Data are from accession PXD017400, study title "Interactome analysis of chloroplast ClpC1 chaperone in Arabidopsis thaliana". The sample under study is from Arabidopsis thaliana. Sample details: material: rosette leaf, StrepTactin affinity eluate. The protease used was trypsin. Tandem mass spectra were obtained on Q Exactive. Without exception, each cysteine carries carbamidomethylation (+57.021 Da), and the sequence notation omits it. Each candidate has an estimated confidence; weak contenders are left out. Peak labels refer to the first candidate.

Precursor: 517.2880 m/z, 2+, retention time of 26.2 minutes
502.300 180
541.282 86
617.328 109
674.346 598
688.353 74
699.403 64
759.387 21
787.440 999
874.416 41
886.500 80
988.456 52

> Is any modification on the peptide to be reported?
No, there is none to report.

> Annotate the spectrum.
502.300	y4
617.328	y5
674.346	y6
787.440	y7
886.500	y8

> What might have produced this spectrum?
FVIGDIVDR [99%]